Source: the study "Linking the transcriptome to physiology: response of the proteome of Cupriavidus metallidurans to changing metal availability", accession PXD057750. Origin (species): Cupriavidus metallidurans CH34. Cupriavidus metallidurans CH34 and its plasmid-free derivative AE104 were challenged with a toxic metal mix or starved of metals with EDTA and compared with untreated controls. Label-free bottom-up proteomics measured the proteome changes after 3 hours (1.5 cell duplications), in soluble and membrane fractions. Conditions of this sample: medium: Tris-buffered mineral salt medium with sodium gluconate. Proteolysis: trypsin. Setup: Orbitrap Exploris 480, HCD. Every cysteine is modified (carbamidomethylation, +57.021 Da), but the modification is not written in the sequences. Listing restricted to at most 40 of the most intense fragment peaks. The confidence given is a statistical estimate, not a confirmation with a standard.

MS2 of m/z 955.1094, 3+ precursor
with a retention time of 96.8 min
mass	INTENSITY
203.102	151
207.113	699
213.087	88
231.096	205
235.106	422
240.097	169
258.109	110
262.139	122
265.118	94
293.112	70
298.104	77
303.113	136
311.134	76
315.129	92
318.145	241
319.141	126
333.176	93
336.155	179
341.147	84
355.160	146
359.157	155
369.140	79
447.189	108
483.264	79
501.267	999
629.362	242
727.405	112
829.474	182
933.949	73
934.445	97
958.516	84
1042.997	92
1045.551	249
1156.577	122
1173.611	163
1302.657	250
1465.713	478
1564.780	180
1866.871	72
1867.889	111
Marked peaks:
203.102: int TE-CO
207.113: a2
213.087: int TE-H2O
231.096: int TE
235.106: b2
240.097: int EQ-H2O
258.109: int EQ
262.139: y2
265.118: int YT
293.112: int YE
303.113: int GNM
315.129: int QAD
318.145: b3-H2O
319.141: int FGN
333.176: y3
336.155: b3
341.147: int TEQ-H2O
355.160: int PAAD
359.157: int TEQ
447.189: b4-H2O
501.267: y5
629.362: y6
829.474: y8
933.949: y17²⁺
934.445: y17²⁺+i
958.516: y9
1042.997: y19²⁺
1045.551: y10
1156.577: y11-NH3
1173.611: y11
1302.657: y12
1465.713: y13
1564.780: y14
1866.871: y17
1867.889: y17+i
Sequence: AYTEQADAFGNMVYEQSESLKPAADK [firm]
Mods: none; Precursor mass error: +1.6 ppm; From protein: Periplasmic chaperone PpiD (ppiD, Q1LM65); Taxon: Cupriavidus metallidurans; Observed mass: 2862.306 Da